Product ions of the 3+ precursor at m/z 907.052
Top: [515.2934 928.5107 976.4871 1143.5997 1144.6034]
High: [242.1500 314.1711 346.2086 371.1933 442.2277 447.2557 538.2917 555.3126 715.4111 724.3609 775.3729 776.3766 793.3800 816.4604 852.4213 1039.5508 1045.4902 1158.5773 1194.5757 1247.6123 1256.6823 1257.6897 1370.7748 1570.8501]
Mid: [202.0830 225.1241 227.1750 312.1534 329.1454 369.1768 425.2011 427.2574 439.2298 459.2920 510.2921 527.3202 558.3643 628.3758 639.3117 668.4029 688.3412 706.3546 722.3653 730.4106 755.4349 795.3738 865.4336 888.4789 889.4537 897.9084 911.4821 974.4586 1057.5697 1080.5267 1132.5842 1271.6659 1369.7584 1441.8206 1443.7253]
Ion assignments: y5 at 515.2934, y10^2 at 538.2917, y6 at 628.3758, y7 at 715.4111, y14^2 at 722.3653, y8 at 816.4604, y9 at 976.4871, y11 at 1132.5842, y12 at 1247.6123, y14 at 1443.7253
Putative peptide: YC(+57.02)DQC(+57.02)EEGYAPVDGVC(+57.02)TSIPATAR
Estimated probability: 90%
Competing matches: nothing close
PTMs: carbamidomethylation on C2, carbamidomethylation on C5 and carbamidomethylation on C16; Calculated mass: 2718.1360 Da; Cleavages seen: 9 of 23; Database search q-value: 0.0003

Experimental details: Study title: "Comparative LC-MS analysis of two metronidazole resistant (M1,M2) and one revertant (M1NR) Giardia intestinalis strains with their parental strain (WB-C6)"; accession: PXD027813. Sample origin: Giardia lamblia ATCC 50803. Sample conditions: material: trophozoite cells; medium: TYI-S-33; strain: WB-C6; genotype: parental, metronidazole sensitive. The enzyme used for digestion was trypsin. Tandem mass spectra were obtained on Q Exactive Plus by means of HCD fragmentation.